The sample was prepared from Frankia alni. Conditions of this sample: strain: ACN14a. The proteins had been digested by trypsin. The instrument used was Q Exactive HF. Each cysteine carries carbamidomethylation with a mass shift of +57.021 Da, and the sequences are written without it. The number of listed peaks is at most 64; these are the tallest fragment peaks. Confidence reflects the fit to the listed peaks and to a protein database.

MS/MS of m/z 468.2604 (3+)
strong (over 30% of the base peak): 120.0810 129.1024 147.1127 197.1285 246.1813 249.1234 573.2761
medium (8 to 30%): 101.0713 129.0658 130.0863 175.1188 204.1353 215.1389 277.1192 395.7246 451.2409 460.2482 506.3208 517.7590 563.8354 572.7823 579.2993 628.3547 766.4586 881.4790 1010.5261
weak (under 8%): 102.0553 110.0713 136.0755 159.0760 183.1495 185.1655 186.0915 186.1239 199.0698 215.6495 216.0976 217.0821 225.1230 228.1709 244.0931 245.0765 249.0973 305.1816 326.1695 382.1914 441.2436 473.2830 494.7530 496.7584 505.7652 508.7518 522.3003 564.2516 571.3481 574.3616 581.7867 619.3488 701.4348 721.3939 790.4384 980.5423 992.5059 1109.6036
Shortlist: {"FEDGKRVPLDVK": "99%"}
PTMs: none; Chemical formula: C63H103N17O19; Theoretical neutral mass: 1401.7616 Da; Share of listed intensity explained: 61%; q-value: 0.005; Source protein: Co-chaperonin GroES (groS, Q0RRM0); Protein positions: 54-65; Observed mass: 1401.759 Da
Fragment ions: 147.1127 y1, 246.1813 y2, 571.3481 y5, 506.3208 y9²⁺, 563.8354 y10²⁺, 628.3547 y11²⁺, 277.1192 b2, 579.2993 b10²⁺, 129.1024 y1-H2O, 130.0863 y1-NH3, 228.1709 y2-H2O, 619.3488 y11-H2O²⁺, 249.1234 a2, 186.1239 GK internal, 197.1285 VP internal, 217.0821 ED-CO internal, 245.0765 ED internal, 326.1695 PLD internal, 102.0553 imm E, 120.0810 imm F